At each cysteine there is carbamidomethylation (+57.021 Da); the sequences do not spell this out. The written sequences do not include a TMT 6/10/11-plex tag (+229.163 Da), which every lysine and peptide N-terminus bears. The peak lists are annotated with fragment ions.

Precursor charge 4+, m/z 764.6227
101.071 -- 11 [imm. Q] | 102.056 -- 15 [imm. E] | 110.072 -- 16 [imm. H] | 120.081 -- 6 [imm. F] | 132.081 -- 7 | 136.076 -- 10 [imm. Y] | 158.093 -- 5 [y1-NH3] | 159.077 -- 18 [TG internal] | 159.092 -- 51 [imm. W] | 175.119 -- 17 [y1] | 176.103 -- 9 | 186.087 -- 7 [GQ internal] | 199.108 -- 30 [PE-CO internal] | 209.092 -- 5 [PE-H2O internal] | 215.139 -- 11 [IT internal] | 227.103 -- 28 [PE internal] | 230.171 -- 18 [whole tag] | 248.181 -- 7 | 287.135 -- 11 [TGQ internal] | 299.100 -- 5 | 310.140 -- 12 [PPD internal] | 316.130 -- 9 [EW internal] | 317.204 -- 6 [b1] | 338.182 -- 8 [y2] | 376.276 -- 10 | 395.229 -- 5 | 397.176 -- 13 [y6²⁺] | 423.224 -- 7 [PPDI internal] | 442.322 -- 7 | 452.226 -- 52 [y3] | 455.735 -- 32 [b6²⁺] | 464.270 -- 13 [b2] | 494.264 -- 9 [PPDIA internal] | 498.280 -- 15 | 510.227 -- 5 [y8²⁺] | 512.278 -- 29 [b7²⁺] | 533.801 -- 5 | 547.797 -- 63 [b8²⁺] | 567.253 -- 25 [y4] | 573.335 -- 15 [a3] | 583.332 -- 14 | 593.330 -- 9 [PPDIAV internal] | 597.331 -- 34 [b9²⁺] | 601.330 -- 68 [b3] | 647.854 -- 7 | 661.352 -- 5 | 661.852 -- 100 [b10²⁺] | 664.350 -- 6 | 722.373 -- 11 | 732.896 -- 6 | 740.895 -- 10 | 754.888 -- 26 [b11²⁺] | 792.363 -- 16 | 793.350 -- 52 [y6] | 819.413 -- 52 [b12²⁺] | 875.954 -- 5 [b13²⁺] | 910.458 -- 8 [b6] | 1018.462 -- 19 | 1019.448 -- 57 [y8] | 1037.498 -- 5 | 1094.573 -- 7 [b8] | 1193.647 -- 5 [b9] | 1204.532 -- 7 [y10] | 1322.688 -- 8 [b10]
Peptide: SFHPPDIAVEWEITGQPEPEN[Deamidated]NYR 0.98
Modifications: deamidation on N21
Molecular formula: C135[13C]4H200N33[15N]O44
Error: +1.8 ppm
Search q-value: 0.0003
Observed mass: 3054.462 Da
Order not shown by the fragments: P4-D6, G15-Q16, P17-E18, P19-E20

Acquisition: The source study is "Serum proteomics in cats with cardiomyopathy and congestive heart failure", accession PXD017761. Sample source (organism): Felis catus. Recorded for this sample: material: serum. Digestion: trypsin. Spectrometer: Q Exactive.